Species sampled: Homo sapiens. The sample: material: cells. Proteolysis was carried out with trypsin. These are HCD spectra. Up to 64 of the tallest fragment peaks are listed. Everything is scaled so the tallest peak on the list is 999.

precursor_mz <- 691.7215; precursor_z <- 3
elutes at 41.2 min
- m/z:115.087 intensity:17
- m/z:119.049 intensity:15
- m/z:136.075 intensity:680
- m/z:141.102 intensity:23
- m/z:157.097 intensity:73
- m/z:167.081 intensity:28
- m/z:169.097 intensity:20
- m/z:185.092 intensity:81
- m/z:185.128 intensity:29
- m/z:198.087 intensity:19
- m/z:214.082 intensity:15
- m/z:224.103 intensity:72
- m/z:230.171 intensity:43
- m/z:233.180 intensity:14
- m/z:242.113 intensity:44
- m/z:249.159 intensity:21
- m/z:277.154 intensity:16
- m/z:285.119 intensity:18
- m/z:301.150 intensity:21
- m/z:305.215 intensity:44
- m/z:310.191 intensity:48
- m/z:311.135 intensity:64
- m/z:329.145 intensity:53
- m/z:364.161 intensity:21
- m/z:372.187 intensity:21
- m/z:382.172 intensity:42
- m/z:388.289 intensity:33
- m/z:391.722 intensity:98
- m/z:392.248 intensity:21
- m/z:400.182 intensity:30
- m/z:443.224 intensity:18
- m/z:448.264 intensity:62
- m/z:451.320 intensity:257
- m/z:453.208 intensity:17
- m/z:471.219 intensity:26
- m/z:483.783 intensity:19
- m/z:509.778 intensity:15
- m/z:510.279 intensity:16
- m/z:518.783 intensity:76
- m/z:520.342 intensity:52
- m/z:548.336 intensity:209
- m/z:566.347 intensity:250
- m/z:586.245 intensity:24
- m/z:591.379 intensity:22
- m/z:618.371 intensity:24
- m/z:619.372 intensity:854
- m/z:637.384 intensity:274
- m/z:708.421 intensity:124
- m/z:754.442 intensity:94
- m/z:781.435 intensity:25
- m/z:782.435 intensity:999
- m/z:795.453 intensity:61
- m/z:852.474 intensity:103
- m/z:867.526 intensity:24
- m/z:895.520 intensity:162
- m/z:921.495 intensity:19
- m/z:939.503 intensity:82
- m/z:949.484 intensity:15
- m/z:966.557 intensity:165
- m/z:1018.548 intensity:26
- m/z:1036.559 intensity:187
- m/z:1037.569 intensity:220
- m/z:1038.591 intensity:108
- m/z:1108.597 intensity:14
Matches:
1. [TMTpro]-SGVAYIAAPSGSAADK[TMTpro] (confidence 99%)
Mods: a TMTpro tag on the N-terminus and a TMTpro tag on K16; Formula: C79[13C]14H151N19[15N]4O29; Mass error: +1.3 ppm; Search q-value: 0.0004; Protein: Bifunctional purine biosynthesis protein ATIC (ATIC, P31939); Position in protein: 554-569; Organism: Homo sapiens; Stretches of unproven order: G2-V3
Annotated peaks:
451.32,y1
566.35,y2
637.38,y3
708.42,y4
795.45,y5
852.47,y6
939.50,y7
1036.56,y8
518.78,y8++
392.25,b1
548.34,b3
619.37,b4
782.44,b5
895.52,b6
966.56,b7
310.19,y3-H2O++
921.50,y7-H2O
1018.55,y8-H2O
509.78,y8-H2O++
520.34,a3
591.38,a4
754.44,a5
867.53,a6
141.10,internal AP-CO
157.10,internal GV
167.08,internal PS-H2O
169.10,internal AP
185.09,internal PS
185.13,internal IA
224.10,internal PSG-H2O
242.11,internal PSG
249.16,internal YI-CO
277.15,internal YI
329.15,internal PSGS
400.18,internal PSGSA
471.22,internal PSGSAA
136.08,Y immonium
305.22,tag ion
510.28,y8-H2O++ iso1
1037.57,y8 iso1